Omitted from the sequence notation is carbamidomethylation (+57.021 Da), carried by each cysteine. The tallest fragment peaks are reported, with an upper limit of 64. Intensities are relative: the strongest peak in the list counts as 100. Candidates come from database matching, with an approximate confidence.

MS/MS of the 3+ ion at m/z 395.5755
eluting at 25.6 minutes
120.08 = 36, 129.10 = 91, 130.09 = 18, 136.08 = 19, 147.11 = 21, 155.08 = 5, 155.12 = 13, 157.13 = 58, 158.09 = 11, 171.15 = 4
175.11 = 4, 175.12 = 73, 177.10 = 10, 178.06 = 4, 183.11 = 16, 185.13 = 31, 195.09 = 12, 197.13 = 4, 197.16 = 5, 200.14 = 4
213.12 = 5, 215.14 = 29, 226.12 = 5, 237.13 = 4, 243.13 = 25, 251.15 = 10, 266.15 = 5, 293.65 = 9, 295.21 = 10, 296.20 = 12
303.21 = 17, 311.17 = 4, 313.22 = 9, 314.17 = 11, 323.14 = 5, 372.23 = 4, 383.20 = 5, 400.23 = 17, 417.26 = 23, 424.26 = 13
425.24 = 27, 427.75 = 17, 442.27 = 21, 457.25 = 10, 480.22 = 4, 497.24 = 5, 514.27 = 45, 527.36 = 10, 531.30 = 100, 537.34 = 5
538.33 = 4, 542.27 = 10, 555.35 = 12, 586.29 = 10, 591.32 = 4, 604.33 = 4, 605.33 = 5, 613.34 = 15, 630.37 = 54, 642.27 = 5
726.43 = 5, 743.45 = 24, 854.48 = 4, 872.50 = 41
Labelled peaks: y_1 +R at 175.12, y_2 +K at 303.21, y_3 +N at 417.26, y_4 +N at 531.30, y_4(2+) at 266.15, y_5 +V at 630.37, y_6 +I at 743.45, y_6(2+) at 372.23, y_7 +E at 872.50, b_2 +KA at 200.14, b_3 +I at 313.22, b_4 +E at 442.27, b_5 +I at 555.35, y_1-17 at 158.09, y_3-17 at 400.23, y_4-17 at 514.27, y_5-17 at 613.34, y_6-17 at 726.43, y_7-18 at 854.48, y_7-18(2+) at 427.75, b_2-17 at 183.11, b_3-18 at 295.21, b_3-17 at 296.20, b_4-18 at 424.26, b_4-17 at 425.24, b_4-17(2+) at 213.12, b_5-18 at 537.34, a_5 at 527.36, internal AI-28 at 157.13, internal AI at 185.13, internal IE-28 at 215.14, internal IE at 243.13, internal AIE at 314.17
Possible peptides:
#1 KAIEIVNNKR (99%)
Mods: none | Monoisotopic mass: 1183.7037 Da | Precursor mass error: +0.8 ppm | Intensity explained: 68% | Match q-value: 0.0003 | Protein's organism: Treponema denticola | Precursor neutral mass: 1183.705 Da

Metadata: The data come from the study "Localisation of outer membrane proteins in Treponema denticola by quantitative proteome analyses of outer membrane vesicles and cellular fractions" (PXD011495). This one is from Treponema denticola ATCC 35405. Conditions of this sample: strain: ATCC 35405. The protease used was trypsin. The measurements used Q Exactive as the mass spectrometer and HCD for fragmentation.